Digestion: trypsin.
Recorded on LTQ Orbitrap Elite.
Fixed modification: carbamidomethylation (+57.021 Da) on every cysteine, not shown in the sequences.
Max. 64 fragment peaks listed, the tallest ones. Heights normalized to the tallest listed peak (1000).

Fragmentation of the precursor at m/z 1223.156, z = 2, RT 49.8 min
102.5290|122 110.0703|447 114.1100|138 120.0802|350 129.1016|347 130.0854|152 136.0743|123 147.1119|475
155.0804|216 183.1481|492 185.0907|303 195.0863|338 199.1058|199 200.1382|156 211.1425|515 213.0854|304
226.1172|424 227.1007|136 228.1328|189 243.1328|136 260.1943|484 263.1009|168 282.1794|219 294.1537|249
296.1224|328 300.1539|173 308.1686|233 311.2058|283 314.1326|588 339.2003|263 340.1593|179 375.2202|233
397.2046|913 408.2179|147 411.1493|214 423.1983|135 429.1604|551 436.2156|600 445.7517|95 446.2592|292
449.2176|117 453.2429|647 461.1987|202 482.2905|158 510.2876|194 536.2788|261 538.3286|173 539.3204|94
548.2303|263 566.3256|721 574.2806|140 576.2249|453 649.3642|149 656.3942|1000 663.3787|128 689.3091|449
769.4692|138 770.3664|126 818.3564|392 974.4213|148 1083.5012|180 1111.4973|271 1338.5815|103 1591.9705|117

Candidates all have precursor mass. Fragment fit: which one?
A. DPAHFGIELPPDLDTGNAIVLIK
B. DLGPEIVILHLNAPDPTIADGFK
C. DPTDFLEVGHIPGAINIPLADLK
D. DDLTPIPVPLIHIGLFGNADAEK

Option: C; peptide: DPTDFLEVGHIPGAINIPLADLK. In terms of matched b and y ions, the counts are 3 for A, 1 for B, 13 for C and 1 for D.

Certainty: 99%
Annotated peaks:
110.07 → Imm-H
120.08 → Imm-F
129.10 → y(1)-H2O
130.09 → y(1)-NH3
147.11 → y(1)
155.08 → PG internal
183.15 → IP-CO internal
185.09 → a(2)
195.09 → GH internal
199.11 → PT internal
200.14 → IN-CO internal
211.14 → IP internal
213.09 → b(2)
226.12 → PGA internal
228.13 → IN internal
243.13 → LE internal
260.19 → y(2)
263.10 → DF internal
282.18 → PLA internal
294.15 → VGH internal
296.12 → b(3)-H2O
300.15 → LAD internal
308.17 → GHI internal
314.13 → b(3)
339.20 → IPGA internal
375.22 → y(3)
397.20 → PLAD internal
411.15 → b(4)-H2O
423.20 → EVGH internal
429.16 → b(4)
446.26 → y(4)
453.24 → PGAIN internal
461.20 → PTDF internal
510.29 → PLADL internal
548.23 → a(5)
566.33 → PGAINI internal
574.28 → PTDFL internal
576.22 → b(5)
656.39 → y(6)
689.31 → b(6)
769.47 → y(7)
818.36 → b(7)
1083.50 → a(10)
1111.50 → b(10)